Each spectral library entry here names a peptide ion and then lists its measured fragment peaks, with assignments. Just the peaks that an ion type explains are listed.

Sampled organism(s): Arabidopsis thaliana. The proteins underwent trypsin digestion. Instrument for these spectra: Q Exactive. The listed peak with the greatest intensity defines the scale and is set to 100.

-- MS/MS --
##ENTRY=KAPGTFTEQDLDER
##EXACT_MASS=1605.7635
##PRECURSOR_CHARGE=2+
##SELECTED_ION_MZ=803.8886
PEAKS
{155.08, 1}(int PG) {175.12, 2}(y1) {200.14, 2}(b2) {256.13, 4}(int PGT) {304.16, 22}(y2)
{403.20, 2}(int PGTF) {504.24, 1}(int PGTFT) {532.27, 6}(y4) {618.28, 2}(y10-H2O²⁺) {633.28, 1}(int PGTFTE)
{647.30, 3}(y5) {695.31, 19}(y12-H2O²⁺) {704.32, 100}(y12²⁺) {730.83, 2}(y13-H2O²⁺) {739.84, 12}(y13²⁺)
{775.35, 5}(y6) {794.88, 7}(p-H2O²⁺) {904.40, 6}(y7) {1005.45, 11}(y8) {1075.50, 2}(b10)
{1152.51, 9}(y9) {1253.56, 3}(y10) {1303.61, 6}(b12) {1310.58, 7}(y11) {1407.63, 18}(y12)
ID confidence: confident

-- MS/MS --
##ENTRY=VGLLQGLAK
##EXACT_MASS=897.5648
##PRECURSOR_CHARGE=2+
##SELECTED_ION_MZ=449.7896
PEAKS
{143.12, 4}(int GL-CO) {147.11, 9}(y1) {157.10, 11}(b2) {171.11, 3}(int GL) {185.13, 2}(int LA)
{199.18, 9}(int LL-CO) {200.14, 4}(y2-H2O) {201.12, 9}(y2-NH3) {218.15, 8}(y2) {227.18, 3}(int LL)
{242.15, 8}(int LQ) {270.18, 11}(b3) {284.20, 4}(int GLL) {299.17, 9}(int LQG) {313.22, 2}(y3-H2O)
{331.23, 4}(y3) {370.21, 6}(int QGLA) {388.25, 25}(y4) {412.25, 4}(int GLLQ) {441.27, 2}(p-NH3²⁺)
{499.29, 18}(y5-NH3) {516.31, 35}(y5) {629.39, 68}(y6) {742.48, 31}(y7) {799.50, 100}(y8)
ID confidence: confident

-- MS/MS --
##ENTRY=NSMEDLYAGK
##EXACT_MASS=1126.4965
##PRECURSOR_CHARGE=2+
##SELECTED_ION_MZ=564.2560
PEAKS
{147.11, 18}(y1) {174.09, 31}(a2) {184.07, 7}(b2-H2O) {191.08, 9}(int SM-CO) {202.08, 27}(b2)
{204.13, 33}(y2) {207.11, 6}(int YA-CO) {219.08, 6}(int SM) {235.11, 6}(int YA) {275.17, 35}(y3)
{315.11, 8}(b3-H2O) {333.12, 10}(b3) {358.16, 7}(int EDL) {376.12, 6}(int MED) {438.23, 30}(y4)
{463.22, 9}(int DLYA) {551.32, 19}(y5) {666.35, 48}(y6) {777.37, 17}(y7-H2O) {795.39, 100}(y7)
{926.43, 79}(y8) {1013.45, 20}(y9)
ID confidence: confident

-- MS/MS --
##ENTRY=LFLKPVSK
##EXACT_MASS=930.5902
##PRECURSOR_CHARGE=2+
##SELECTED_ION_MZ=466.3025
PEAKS
{147.11, 16}(y1) {169.13, 7}(int PV-CO) {197.13, 11}(int PV) {216.13, 6}(y2-H2O) {233.16, 89}(a2)
{234.14, 22}(y2) {242.18, 7}(int LK) {261.16, 41}(b2) {284.16, 9}(int PVS) {325.22, 5}(int KPV)
{336.23, 8}(y6²⁺) {374.24, 5}(b3) {409.76, 62}(y7²⁺) {412.25, 15}(y4-H2O) {430.26, 100}(y4)
{540.35, 10}(y5-H2O) {558.36, 46}(y5) {653.43, 5}(y6-H2O) {671.44, 96}(y6)
ID confidence: confident

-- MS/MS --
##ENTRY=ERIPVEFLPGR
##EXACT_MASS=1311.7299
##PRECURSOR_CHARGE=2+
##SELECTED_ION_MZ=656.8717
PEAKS
{169.13, 7}(int PV-CO) {175.12, 18}(y1) {197.13, 8}(int PV) {269.12, 30}(b2-NH3) {286.15, 24}(b2)
{312.16, 34}(y3-NH3) {326.17, 6}(int PVE) {329.19, 16}(y3) {371.24, 7}(a3) {399.23, 10}(b3)
{457.76, 10}(y8²⁺) {589.34, 30}(y5) {592.35, 94}(y10²⁺) {647.86, 100}(p-H2O²⁺) {718.39, 15}(y6)
{724.40, 25}(b6) {871.46, 14}(b7) {914.50, 79}(y8) {956.55, 12}(a8) {967.53, 6}(b8-NH3)
{984.55, 49}(b8) {1027.59, 33}(y9) {1138.63, 12}(b10)
ID confidence: confident

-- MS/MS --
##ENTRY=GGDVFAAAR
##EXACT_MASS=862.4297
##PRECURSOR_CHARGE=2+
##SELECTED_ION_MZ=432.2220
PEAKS
{143.08, 2}(int AA) {158.09, 5}(y1-NH3) {175.12, 16}(y1) {230.08, 32}(b3) {246.16, 2}(y2)
{268.15, 3}(y5²⁺) {290.15, 4}(int FAA) {300.17, 4}(y3-NH3) {301.15, 13}(a4) {317.19, 9}(y3)
{329.14, 3}(b4) {388.23, 40}(y4) {518.27, 3}(y5-NH3) {535.30, 100}(y5) {634.37, 13}(y6)
ID confidence: confident